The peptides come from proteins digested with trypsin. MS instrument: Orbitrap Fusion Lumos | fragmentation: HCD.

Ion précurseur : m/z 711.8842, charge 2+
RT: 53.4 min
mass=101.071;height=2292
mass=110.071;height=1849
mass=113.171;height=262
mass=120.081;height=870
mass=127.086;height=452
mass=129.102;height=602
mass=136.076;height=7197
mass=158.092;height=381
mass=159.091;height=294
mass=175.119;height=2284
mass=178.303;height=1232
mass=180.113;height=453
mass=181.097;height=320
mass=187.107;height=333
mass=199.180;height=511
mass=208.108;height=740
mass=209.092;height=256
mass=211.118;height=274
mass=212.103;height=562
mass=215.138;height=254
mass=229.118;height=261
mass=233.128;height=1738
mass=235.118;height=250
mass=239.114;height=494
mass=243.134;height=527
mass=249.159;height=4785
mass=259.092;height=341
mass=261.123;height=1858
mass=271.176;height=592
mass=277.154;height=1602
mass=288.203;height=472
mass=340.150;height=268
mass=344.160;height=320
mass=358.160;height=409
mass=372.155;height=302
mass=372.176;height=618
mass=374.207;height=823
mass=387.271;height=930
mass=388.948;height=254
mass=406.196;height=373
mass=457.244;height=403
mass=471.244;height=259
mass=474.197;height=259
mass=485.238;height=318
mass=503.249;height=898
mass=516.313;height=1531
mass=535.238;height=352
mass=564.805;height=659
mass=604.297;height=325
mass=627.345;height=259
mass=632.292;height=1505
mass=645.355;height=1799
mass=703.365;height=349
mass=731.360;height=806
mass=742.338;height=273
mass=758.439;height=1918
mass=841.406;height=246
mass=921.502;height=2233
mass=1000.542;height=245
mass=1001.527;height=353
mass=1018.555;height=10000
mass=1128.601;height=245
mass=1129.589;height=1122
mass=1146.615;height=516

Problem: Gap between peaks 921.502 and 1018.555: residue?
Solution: The difference is 97.053, which corresponds to proline (P), residue mass 97.053.

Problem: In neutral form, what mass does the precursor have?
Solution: Neutral mass: 1421.754 Da; formula: (m/z − 1.00728) × 2.

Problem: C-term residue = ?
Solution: Residue: arginine (R).

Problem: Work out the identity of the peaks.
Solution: 175.119 y1, 288.203 y2, 387.271 y3, 516.313 y4, 645.355 y5, 758.439 y6, 921.502 y7, 1018.555 y8, 1146.615 y9, 277.154 b2, 158.092 y1-17, 271.176 y2-17, 627.345 y5-18, 1000.542 y8-18, 1001.527 y8-17, 1128.601 y9-18, 1129.589 y9-17, 564.805 y9-18(2+), 485.238 b4-17, 249.159 a2, 703.365 precursor-17(2+), 215.138 int LE-28, 229.118 int EV, 233.128 int PY-28, 243.134 int LE, 259.092 int EE, 261.123 int PY, 340.150 int EEV-18, 358.160 int EEV, 372.176 int LEE, 374.207 int PYL, 406.196 int YLE, 471.244 int LEEV, 503.249 int PYLE, 535.238 int YLEE, 632.292 int PYLEE, 731.360 int PYLEEV, 101.071 imm Q, 136.076 imm Y

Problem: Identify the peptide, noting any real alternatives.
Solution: YLQPYLEEVIR, very high

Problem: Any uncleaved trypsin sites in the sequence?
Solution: None.